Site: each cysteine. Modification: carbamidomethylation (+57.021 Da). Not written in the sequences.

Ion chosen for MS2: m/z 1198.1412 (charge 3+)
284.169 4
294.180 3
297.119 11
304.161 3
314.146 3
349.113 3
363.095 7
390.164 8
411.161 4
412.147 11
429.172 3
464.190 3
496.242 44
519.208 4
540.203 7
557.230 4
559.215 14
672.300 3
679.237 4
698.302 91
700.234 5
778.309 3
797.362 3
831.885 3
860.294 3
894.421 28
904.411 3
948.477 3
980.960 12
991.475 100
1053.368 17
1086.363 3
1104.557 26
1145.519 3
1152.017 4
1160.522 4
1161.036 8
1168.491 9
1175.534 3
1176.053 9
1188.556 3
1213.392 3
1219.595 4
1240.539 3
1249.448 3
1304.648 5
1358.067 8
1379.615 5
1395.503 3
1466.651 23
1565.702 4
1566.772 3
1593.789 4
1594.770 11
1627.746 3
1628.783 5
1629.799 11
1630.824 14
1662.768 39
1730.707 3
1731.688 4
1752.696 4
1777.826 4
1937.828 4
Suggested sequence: QNADQCCPEYECVCDPVSCDLPPVPHCER picked at isotope +1 - fairly confident, 90%
PTMs: only the fixed ones
Molecular formula: C144H219N43O53S6
Calculated monoisotopic mass: 3590.4088 Da
Explained intensity: 75%
Bond coverage: 18 of 28
Source protein: von Willebrand factor (VWF, P04275)
Location: 2314-2342
Peaks accounted for: 304.161 is y(2) +ER | 464.190 is y(3) +C | 698.302 is y(5) +PH | 797.362 is y(6) +V | 894.421 is y(7) +P | 991.475 is y(8) +P | 496.242 is y(8)++ | 1104.557 is y(9) +L | 1219.595 is y(10) +D | 1379.615 is y(11) +C | 1466.651 is y(12) +S | 1565.702 is y(13) +V | 1662.768 is y(14) +P | 831.885 is y(14)++ | 1937.828 is y(16) +CD | 1358.067 is y(22)++ | 314.146 is b(3) +QNA | 429.172 is b(4) +D | 557.230 is b(5) +Q | 1395.503 is b(11) | 297.119 is b(3)-NH3 | 411.161 is b(4)-H2O | 412.147 is b(4)-NH3 | 540.203 is b(5)-NH3 | 700.234 is b(6)-NH3 | 1086.363 is b(9)-NH3 | 294.180 is internal PPV | 363.095 is internal SCD | 390.164 is internal PEY | 519.208 is internal PEYE | 559.215 is internal PVSCD | 672.300 is internal PVSCDL | 679.237 is internal PEYEC | 778.309 is internal PEYECV

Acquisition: Origin (species): Homo sapiens. Experimental condition: clinical group: rheumatoid arthritis; material: CD19+ B cells; treatment: tocilizumab; time: 4 months; method: LC-MS/MS Q Exactive. The digestion used trypsin. Fragmentation was carried out by HCD.